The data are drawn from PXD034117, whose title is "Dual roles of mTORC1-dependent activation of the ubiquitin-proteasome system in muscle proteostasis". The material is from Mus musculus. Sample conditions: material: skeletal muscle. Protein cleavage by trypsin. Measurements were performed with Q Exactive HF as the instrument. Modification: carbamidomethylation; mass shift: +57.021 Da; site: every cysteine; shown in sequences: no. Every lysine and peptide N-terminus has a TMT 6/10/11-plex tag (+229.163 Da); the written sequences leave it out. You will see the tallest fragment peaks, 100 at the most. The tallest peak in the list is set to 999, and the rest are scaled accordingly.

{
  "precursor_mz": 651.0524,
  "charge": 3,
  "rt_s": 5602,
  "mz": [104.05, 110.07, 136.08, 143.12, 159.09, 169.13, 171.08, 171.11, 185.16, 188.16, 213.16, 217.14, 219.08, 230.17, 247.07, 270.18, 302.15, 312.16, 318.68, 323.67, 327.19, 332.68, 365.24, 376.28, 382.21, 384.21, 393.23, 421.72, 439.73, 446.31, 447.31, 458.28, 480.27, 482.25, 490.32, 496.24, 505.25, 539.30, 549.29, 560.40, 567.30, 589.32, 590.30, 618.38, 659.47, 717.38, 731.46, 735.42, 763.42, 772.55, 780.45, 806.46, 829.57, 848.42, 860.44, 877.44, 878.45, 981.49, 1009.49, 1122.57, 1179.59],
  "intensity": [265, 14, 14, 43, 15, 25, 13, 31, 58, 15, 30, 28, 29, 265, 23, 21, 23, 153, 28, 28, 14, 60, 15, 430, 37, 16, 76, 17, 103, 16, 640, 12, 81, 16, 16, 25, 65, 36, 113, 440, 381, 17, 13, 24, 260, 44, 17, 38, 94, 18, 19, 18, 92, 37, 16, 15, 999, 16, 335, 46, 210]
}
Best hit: YSSPVDMLGIVLAK
Certainty: 99%
Also possible: none
Modifications: only the fixed ones
Elemental formula: C84[13C]8H153N17[15N]2O24S
Monoisotopic mass: 1950.1266 Da
Precursor mass error: +4.5 ppm
Protein: Nebulin (Neb, A0A571BF58)
Position in protein: 3567-3580
Protein's organism: Mus musculus
Fragment assignments:
- y1, 376.28
- y2, 447.31
- y3, 560.40
- y4, 659.47
- y5, 772.55
- y6, 829.57
- b1, 393.23
- b2, 480.27
- b3, 567.30
- b5, 763.42
- b6, 878.45
- b7, 1009.49
- b8, 1122.57
- b9, 1179.59
- b3-H2O, 549.29
- b6-H2O, 860.44
- a1, 365.24
- a3, 539.30
- a5, 735.42
- a7, 981.49
- internal LG-CO, 143.12
- internal LG, 171.11
- internal IV-CO, 185.16
- internal IV, 213.16
- internal DM-CO, 219.08
- internal DM, 247.07
- internal GIV, 270.18
- internal MLG, 302.15
- internal PVD, 312.16
- imm(M), 104.05
- imm(Y), 136.08
- intact tag, 230.17